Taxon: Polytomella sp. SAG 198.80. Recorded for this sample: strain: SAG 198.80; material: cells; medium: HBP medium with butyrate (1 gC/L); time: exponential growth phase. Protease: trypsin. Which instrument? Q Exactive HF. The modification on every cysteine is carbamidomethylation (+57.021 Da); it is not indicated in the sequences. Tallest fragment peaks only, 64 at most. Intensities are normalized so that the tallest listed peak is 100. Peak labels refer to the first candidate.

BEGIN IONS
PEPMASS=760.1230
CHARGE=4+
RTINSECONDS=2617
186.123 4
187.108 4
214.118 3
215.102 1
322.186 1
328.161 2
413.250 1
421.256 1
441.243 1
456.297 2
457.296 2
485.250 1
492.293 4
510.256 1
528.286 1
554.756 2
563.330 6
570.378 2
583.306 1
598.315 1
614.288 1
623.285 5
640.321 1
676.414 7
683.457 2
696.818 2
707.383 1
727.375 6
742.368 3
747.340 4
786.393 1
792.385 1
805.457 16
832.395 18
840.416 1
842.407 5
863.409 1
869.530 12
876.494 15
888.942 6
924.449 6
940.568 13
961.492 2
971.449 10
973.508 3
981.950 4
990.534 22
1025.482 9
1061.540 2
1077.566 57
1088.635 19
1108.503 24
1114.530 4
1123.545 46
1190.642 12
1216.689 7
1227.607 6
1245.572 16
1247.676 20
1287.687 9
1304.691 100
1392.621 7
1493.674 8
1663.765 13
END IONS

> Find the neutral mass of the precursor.
Computed: 3036.463 Da. Method: (m/z − 1.00728) × 4.

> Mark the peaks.
a2 (187.108) | b2 (215.102) | int(SQKP) (441.243) | y3 (485.250) | y8(2+) (554.756) | int(PVSDAL) (583.306) | y4 (614.288) | y9(2+) (623.285) | y10(2+) (696.818) | y5 (727.375) | y11(2+) (747.340) | b7 (792.385) | y13(2+) (832.395) | y6 (842.407) | y14(2+) (888.942) | y15(2+) (924.449) | y7 (971.449) | y17(2+) (1025.482) | y8 (1108.503) | y19-18(2+) (1114.530) | y19(2+) (1123.545) | y9 (1245.572) | y10 (1392.621) | y11 (1493.674) | y13 (1663.765)

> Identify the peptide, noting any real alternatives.
1) DVSFSQKPVSDALGLTFHHEDLEFYR - 0.99

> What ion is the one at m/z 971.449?
m/z 971.449 is y7: the last 7 residues (EDLEFYR), charge 1+.

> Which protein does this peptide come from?
Glycosyl hydrolase family 13 catalytic domain-containing protein (PPAR00522_LOCUS14248, A0A7S0YJE6, Polytomella parva), residues 126 to 151.

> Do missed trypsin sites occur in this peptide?
There are none.